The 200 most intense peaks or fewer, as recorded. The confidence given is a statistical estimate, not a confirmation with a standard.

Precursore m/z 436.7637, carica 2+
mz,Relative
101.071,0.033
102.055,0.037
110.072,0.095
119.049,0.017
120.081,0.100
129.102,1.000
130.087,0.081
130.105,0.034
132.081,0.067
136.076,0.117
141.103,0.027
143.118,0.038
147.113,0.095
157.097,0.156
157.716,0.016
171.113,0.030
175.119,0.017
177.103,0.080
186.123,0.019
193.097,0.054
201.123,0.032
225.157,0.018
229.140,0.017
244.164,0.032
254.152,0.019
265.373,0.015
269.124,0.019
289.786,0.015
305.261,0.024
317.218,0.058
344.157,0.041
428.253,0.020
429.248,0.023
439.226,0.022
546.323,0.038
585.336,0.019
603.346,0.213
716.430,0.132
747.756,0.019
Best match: GVLGTQGIK
Est. probability: 99%
Elemental formula: C38H69N11O12
Error: +0.1 ppm
Intensity explained: 69%
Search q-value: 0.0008
Protein: Glutathione peroxidase (H16_A3102, Q0K744)
Protein positions: 116-124
Protein's organism: Cupriavidus necator
Measured neutral mass: 871.513 Da
Order not fixed by the main ion series: G1-V2, G7-I8
Annotated peaks:
Imm-Q: 101.071
a2: 129.102
y1-NH3: 130.087
a2 isotope: 130.105
int(LG-CO): 143.118
y1: 147.113
b2: 157.097
int(LG): 171.113
y3: 317.218
int(GTQG): 344.157
b5: 428.253
y5: 546.323
y6-H2O: 585.336
y6: 603.346
y7: 716.430

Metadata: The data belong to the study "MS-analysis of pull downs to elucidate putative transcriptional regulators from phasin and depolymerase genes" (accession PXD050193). The analysed material came from Cupriavidus necator H16. Conditions of this sample: strain: Re2058/pCB113 (derived from H16); material: promoter pull-down eluate from crude protein extract; medium: mineral salts medium with canola oil and urea; treatment: promoter DNA pull-down. The proteins had been digested by trypsin. MS/MS acquired on Q Exactive HF. Fragment m/z values are singly charged equivalents where a charge could be assigned, and as recorded otherwise.